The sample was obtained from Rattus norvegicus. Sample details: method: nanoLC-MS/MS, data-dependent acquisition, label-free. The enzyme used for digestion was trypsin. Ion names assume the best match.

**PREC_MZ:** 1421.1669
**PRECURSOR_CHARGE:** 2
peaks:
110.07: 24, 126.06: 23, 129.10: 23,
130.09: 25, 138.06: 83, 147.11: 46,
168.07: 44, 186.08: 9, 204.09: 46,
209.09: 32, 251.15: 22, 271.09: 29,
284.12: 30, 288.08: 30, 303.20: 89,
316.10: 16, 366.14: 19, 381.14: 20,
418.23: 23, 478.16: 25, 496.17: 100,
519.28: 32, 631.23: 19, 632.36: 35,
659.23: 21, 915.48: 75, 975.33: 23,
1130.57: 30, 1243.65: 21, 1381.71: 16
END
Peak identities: 110.07: immonium H, 129.10: y(1)-H2O, 130.09: y(1)-NH3, 147.11: y(1), 209.09: b(2), 251.15: int(LH), 284.12: int(PAD), 288.08: int(GDD), 303.20: y(3), 381.14: b(4), 418.23: y(4), 478.16: b(5)-H2O, 496.17: b(5), 519.28: y(5), 631.23: a(6), 632.36: y(6), 659.23: b(6), 915.48: y(9), 975.33: b(9), 1130.57: y(11), 1243.65: y(12)
Candidates, best first: {"[Gln->pyro-Glu]-QPGDDYSNDLM[Oxidation]LLHLSQPADITDGVK": 0.99}
Modified residues: cyclisation to pyroglutamate on the N-terminus and oxidation on M11
Chemical formula: C122H189N31O45S
Share of listed intensity explained: 72%
Backbone bonds with an ion: 13 of 25
Measured neutral mass: 2840.319 Da